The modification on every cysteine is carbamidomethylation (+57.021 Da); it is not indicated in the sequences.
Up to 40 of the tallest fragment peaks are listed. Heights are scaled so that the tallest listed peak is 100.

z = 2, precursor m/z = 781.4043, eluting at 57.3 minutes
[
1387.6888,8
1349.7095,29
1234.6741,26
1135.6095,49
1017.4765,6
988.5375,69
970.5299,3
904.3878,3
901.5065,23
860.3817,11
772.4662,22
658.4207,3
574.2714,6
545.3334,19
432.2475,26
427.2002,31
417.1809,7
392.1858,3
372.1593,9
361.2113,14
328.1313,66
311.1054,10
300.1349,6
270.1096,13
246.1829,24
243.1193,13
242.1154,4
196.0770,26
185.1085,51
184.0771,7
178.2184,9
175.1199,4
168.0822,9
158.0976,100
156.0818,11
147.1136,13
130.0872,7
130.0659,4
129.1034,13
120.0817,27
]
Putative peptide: [+26.0157]-WDVFSENLLADVK
Conf.: 60%
Competing matches: none
Fragment assignments: Imm-F (120.0817); y1-H2O+ (129.1034); y1-NH3+ (130.0872); y1+ (147.1136); a1+ (185.1085); y2+ (246.1829); a2+ (300.1349); b2+ (328.1313); y3+ (361.2113); b3+ (427.2002); y4+ (432.2475); y5+ (545.3334); b4+ (574.2714); y6+ (658.4207); y7+ (772.4662); y8+ (901.5065); b7+ (904.3878); y9-H2O+ (970.5299); y9+ (988.5375); b8+ (1017.4765); y10+ (1135.6095); y11+ (1234.6741); y12+ (1349.7095)

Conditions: Experimental condition: run type: standard; material: synthetic tryptic peptide pool. The mass spectrometer used was Orbitrap Fusion ETD, with HCD as the fragmentation method. Material: synthetic peptides.